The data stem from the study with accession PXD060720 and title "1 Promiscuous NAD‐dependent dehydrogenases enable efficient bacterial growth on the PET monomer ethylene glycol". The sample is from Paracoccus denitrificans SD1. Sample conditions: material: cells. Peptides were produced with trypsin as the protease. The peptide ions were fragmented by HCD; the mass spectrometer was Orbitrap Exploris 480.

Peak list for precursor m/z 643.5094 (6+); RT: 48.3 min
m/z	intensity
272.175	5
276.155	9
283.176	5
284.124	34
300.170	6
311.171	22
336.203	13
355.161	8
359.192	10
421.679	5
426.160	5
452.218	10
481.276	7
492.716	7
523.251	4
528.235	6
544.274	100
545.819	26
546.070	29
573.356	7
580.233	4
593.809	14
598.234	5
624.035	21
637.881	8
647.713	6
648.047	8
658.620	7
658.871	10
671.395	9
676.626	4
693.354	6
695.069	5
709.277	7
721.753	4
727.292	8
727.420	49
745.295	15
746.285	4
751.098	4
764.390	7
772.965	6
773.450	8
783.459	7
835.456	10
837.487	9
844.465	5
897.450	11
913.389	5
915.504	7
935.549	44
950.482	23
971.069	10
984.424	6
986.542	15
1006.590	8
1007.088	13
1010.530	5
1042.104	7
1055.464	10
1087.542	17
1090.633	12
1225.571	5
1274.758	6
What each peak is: {"int. APD": 284.124, "int. PAAA": 311.171, "int. APDA": 355.161, "y3": 359.192, "b4-H2O": 426.160, "int. PAAAVA": 481.276, "y17(3+)": 624.035, "y11(2+)": 637.881, "y18(3+)": 647.713, "y18(3+) 13C": 648.047, "y19(3+)": 671.395, "y20(3+)": 695.069, "b7-H2O": 727.292, "y21(3+)": 727.420, "b7": 745.295, "y22(3+)": 751.098, "y14(2+)": 772.965, "y23(3+)": 783.459, "y15(2+)": 837.487, "b9": 913.389, "y17(2+)": 935.549, "y18(2+)": 971.069, "b10": 984.424, "y19(2+)": 1006.590, "y19(2+) 13C": 1007.088, "y20(2+)": 1042.104, "b11": 1055.464, "y21(2+)": 1090.633, "b13": 1225.571, "y11": 1274.758}
Candidate: EQGEATEPAAAVAPDAPAPAAAPVEAAKPQRPVLPKPDK (probable)
Modified residues: none
Error: -1.0 ppm
Explained intensity: 47%
Bond coverage: 16 of 38
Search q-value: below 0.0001
Protein: Colicin import membrane protein (Pden_0808, A1B076)
Protein's organism: Paracoccus denitrificans